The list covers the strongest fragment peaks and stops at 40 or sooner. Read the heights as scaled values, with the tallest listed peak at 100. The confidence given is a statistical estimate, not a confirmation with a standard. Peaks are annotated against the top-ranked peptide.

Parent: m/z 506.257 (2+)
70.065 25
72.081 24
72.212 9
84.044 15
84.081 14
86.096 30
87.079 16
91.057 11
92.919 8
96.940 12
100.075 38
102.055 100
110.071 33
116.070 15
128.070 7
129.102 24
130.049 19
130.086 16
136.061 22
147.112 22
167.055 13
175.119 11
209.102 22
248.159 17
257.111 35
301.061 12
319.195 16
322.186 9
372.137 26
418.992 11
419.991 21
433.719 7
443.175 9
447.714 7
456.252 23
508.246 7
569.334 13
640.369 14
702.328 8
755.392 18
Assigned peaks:
72.081 → imm(V)
84.044 → imm(E-18)
84.081 → imm(K-17)
86.096 → imm(L/I)
100.075 → a_1
102.055 → imm(E)
110.071 → imm(H)
128.070 → b_1
129.102 → y_1-18
130.086 → y_1-17
147.112 → y_1
209.102 → internal-HA
248.159 → y_2
257.111 → b_2
319.195 → y_3
322.186 → internal-ALH
372.137 → b_3
433.719 → y_8-18(2+)
443.175 → b_4
456.252 → y_4
569.334 → y_5
640.369 → y_6
755.392 → y_7
Candidates:
1. [+27.9949]-VEDALHATK [90%]
Modifications: formylation on the N-terminus | Formula: C43H70N12O16 | Monoisotopic mass: 1010.5033 Da | Matched intensity: 70% | Backbone bonds with an ion: 8 of 8 | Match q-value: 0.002

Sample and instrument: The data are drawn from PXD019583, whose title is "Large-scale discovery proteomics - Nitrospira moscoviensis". Species: Nitrospira moscoviensis. Recorded for this sample: run type: fraction series; strain: M-1; genome: NZ_CP011801.1; material: cells; medium: NOB mineral salts medium with nitrite; setting: membrane bioreactor, steady state; extract: soluble protein fraction, high pH reversed-phase fractionated; fraction: high pH fraction 1. Proteins were cut into peptides with trypsin. The instrument used was Q Exactive.